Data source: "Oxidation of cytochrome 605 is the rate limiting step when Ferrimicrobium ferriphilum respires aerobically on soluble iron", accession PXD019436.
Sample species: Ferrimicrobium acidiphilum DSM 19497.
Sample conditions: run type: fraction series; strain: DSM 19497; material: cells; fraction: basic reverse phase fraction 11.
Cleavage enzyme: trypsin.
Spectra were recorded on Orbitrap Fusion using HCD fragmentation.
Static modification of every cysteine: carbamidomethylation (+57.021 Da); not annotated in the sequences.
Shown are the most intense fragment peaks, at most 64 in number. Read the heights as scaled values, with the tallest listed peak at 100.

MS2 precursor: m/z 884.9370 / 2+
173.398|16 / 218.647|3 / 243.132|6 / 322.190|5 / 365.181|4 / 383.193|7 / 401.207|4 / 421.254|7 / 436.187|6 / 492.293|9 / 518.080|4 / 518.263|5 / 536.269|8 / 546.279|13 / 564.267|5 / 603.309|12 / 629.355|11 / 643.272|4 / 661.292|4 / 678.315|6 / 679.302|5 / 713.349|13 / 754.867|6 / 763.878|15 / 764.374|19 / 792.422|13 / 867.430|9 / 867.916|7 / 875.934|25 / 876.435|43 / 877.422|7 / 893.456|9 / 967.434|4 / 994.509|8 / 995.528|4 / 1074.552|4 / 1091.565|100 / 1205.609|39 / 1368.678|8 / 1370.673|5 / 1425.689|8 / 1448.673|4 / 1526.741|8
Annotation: 243.13 (b(2)); 322.19 (y(2)); 383.19 (b(4)-H2O); 401.21 (b(4)); 421.25 (y(3)); 492.29 (y(4)); 536.27 (a(5)); 546.28 (y(9)++); 564.27 (b(5)); 603.31 (y(10)++); 629.36 (y(5)); 661.29 (b(6)-NH3); 678.32 (b(6)); 713.35 (y(12)++); 754.87 (y(13)-H2O++); 763.88 (y(13)++); 764.37 (y(13)++ iso1); 792.42 (y(6)); 875.93 (precursor-H2O++); 876.44 (precursor-NH3++); 893.46 (y(7)); 994.51 (y(8)); 1074.55 (y(9)-NH3); 1091.57 (y(9)); 1205.61 (y(10)); 1368.68 (y(11)); 1425.69 (y(12)); 1526.74 (y(13))
Top hit: ELTGYNPTTYHAVFR - 0.99
Modified residues: none; Chemical formula: C81H117N21O24; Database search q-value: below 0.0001; From protein: Bacterial extracellular solute-binding protein (FEAC_15970, A0A0D8FTR0); Protein positions: 282-296; Neutral mass: 1767.859 Da; Cleavage: one end was not made by the enzyme